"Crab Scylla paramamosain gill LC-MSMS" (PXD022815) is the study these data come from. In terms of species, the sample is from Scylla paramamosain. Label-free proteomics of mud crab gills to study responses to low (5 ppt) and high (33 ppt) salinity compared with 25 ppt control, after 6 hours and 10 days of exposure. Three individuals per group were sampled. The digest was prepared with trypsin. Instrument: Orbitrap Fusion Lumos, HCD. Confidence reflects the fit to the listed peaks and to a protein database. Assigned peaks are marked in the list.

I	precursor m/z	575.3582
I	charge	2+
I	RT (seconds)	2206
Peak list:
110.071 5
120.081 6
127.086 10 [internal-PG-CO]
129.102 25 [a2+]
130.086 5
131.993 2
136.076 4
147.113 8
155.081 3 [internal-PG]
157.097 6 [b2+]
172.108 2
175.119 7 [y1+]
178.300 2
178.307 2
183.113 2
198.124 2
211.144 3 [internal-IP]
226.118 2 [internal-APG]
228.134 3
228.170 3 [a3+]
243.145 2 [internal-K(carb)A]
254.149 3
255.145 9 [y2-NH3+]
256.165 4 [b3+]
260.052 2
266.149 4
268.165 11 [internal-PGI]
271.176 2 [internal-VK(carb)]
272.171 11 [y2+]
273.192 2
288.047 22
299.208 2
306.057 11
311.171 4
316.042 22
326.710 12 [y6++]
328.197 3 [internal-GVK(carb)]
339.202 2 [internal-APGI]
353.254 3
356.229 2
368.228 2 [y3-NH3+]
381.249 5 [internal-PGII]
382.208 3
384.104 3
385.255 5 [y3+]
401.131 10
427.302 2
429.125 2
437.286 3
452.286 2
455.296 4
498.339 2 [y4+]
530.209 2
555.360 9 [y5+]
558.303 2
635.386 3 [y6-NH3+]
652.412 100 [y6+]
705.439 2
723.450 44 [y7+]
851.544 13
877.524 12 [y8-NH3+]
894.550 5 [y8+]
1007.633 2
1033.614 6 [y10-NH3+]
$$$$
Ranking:
1) VGVK(carb)APGIIPR [probable]
Precursor mass error: -1.0 ppm | Share of listed intensity explained: 65% | From protein: ATP synthase subunit alpha (O3P69_017724, A0AAW0SJ94) | Location: 169-179 | Order taken from the database: V1-G2